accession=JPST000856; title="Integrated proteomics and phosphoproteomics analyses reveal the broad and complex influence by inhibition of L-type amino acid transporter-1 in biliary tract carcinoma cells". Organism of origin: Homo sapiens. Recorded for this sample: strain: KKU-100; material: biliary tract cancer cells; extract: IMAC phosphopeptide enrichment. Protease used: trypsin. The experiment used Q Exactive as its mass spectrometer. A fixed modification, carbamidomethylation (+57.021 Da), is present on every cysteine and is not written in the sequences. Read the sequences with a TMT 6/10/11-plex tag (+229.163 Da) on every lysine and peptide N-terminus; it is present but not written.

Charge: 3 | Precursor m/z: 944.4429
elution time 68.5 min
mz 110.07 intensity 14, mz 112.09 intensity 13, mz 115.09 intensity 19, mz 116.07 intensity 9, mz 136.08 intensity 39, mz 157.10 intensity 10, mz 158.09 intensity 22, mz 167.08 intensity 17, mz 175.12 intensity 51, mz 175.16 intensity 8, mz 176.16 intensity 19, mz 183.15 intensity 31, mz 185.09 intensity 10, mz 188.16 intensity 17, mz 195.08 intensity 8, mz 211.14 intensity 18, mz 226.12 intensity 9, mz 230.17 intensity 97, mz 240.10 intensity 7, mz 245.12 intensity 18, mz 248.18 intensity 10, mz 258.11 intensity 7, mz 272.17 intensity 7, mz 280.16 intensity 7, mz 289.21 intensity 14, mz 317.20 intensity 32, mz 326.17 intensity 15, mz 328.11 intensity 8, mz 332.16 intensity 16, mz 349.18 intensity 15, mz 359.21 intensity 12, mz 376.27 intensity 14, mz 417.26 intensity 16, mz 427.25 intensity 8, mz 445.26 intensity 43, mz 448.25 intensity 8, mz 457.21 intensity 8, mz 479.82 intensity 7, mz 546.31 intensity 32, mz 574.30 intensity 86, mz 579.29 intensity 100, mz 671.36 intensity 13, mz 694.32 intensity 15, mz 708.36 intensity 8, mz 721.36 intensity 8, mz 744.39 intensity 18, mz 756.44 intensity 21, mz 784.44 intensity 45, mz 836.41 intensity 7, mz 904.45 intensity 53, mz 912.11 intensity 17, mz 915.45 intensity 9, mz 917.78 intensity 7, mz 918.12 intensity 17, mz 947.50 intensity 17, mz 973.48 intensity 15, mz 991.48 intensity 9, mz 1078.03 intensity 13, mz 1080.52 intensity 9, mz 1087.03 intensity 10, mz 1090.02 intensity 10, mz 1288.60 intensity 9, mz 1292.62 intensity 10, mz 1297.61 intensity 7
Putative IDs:
1. SQEPIYSEEASGPRS(+79.97)PLDMVSSR	uncertain
2. SQEPIYSEEAS(+79.97)GPRSPLDMVSSR	uncertain
From protein: KICSTOR complex protein SZT2 (SZT2, Q5T011) | Measured neutral mass: 2830.307 Da
Fragment matches, assuming the first:
175.12: y1
349.18: y3
448.25: y4
579.29: y5
694.32: y6
904.45: y8
317.20: b1
445.26: b2
574.30: b3
671.36: b4
784.44: b5
947.50: b6
1292.62: b9
158.09: y1-NH3
245.12: y2-NH3
332.16: y3-NH3
973.48: y9-H3PO4
721.36: y14-H3PO4^2
1080.52: y20-H3PO4^2
427.25: b2-H2O
915.45: b15-H3PO4^2
1078.03: b18-H3PO4^2
289.21: a1
417.26: a2
546.31: a3
756.44: a5
183.15: int(PI-CO)
211.14: int(PI)
240.10: int(QE-H2O)
258.11: int(QE)
326.17: int(PLD)
457.21: int(PLDM)
112.09: imm R-NH3
136.08: imm Y
230.17: cleaved tag